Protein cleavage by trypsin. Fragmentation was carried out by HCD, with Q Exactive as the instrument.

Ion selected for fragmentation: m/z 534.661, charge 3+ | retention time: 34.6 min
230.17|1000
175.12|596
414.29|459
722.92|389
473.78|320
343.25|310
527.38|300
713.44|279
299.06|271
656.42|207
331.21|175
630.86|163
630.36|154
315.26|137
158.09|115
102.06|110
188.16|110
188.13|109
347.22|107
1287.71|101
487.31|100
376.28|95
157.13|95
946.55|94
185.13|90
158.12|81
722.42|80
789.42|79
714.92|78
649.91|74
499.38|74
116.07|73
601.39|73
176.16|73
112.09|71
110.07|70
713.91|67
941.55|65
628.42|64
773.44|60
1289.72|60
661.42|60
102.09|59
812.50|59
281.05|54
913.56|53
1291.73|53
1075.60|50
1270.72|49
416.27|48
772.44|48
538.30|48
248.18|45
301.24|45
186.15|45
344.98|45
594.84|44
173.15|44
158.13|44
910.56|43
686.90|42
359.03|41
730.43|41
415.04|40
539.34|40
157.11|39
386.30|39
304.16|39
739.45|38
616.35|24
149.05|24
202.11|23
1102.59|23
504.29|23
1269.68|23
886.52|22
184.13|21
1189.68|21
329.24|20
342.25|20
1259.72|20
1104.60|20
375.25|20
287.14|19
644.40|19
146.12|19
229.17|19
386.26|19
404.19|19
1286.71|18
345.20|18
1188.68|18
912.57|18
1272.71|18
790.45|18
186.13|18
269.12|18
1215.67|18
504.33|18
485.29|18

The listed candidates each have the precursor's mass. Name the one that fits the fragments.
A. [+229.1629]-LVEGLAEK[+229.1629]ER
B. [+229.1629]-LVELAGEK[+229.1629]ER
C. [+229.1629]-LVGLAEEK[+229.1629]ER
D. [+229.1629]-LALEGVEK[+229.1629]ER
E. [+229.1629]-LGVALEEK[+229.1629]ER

Select D ([+229.1629]-LALEGVEK[+229.1629]ER). Matched b and y fragment ions: 11 for A, 11 for B, 11 for C, 20 for D and 11 for E.

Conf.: high
Interpreted peaks: whole tag 230.17; y1 175.12; b2 414.29; y6^2 473.78; b1 343.25; b3 527.38; b5 713.44; b4 656.42; y3^2 331.21; y9^2 M+1 630.86; y9^2 630.36; a1 315.26; y1-17 158.09; immonium E 102.06; EK[+229.1629] internal 487.31; AL-28 internal 157.13; y6 946.55; AL internal 185.13; b8^2 649.91; a3 499.38; immonium R-17 112.09; b7 941.55; a4 628.42; y4-17 773.44; y3 661.42; b6 812.50; y7 1075.60; y7^2 538.30; y8^2 594.84; y1-18 157.11; a2 386.30; y2 304.16; EK[+229.1629]E internal 616.35; y8 M+1 1189.68; y9 1259.72; y2-17 287.14; y3-17 644.40; y8 1188.68